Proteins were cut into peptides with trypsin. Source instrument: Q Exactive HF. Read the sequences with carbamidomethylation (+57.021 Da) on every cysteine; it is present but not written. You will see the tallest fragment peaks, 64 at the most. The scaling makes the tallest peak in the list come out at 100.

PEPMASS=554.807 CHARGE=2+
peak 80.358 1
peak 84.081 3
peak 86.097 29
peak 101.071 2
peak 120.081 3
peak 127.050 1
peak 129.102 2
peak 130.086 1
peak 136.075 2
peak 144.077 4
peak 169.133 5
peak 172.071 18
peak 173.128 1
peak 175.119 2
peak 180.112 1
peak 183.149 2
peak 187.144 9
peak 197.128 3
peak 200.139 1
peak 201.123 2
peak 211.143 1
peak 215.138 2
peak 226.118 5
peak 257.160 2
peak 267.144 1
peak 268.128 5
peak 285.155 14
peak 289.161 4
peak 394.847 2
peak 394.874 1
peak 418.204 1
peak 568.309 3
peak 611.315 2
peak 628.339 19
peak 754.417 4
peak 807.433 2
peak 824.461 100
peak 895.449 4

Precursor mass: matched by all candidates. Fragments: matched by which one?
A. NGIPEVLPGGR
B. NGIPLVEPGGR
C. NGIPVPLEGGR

Candidate C: NGIPVPLEGGR. Compare the matched b and y ions: 5 for A, 5 for B and 7 for C.

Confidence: very high, 99%
Peak assignments: 86.097 immonium L/I, 144.077 a2, 169.133 int PV-CO, 172.071 b2, 175.119 y1, 183.149 int IP-CO, 197.128 int PV, 211.143 int IP, 257.160 a3, 267.144 b3-H2O, 268.128 b3-NH3, 285.155 b3, 289.161 y3, 418.204 y4, 611.315 y6-NH3, 628.339 y6, 807.433 y8-NH3, 824.461 y8